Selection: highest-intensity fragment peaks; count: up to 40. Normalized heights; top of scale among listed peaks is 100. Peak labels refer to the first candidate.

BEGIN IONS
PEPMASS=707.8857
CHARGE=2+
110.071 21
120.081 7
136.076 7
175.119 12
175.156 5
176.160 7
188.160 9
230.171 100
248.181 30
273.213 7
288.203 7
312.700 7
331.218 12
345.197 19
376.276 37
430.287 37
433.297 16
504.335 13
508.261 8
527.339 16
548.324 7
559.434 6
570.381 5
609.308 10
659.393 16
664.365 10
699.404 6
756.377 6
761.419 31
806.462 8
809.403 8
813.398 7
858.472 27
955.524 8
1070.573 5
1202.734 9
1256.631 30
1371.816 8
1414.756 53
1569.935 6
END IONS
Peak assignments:
- 376.276: y1
- 659.393: y4
- 806.462: y5
- 1070.573: y7
- 345.197: b1
- 508.261: b2
- 609.308: b3
- 756.377: b4
- 813.398: b5
- 1414.756: prec
- 120.081: imm. F
- 136.076: imm. Y
- 230.171: whole tag
Top candidate: (+229.16)-DYTFGPEK(+229.16) - near certain, 99%
Mods: a TMT 6/10/11-plex tag on the N-terminus and a TMT 6/10/11-plex tag on K8 | Elemental formula: C60[13C]8H101N11[15N]2O19 | Precursor mass error: +1.6 ppm | Share of listed intensity explained: 44% | Bonds covered: 6 of 7 | From protein: Actin-related protein 2 (ACTR2, P61160) | Position in protein: 90-97 | Organism: Homo sapiens | Precursor neutral mass: 1413.757 Da | Order not fixed by the main ion series: P6-E7

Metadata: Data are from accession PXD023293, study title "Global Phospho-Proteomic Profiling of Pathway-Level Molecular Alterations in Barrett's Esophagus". organism=Homo sapiens. Recorded for this sample: material: esophageal biopsy; multiplexed: Barrett's esophagus, paired adjacent normal and non-Barrett's control biopsies. The digestion used trypsin. Instrument for these spectra: Q Exactive HF-X. These are deconvoluted peaks, so an ion of higher charge, the precursor included, can appear at its 1+ m/z.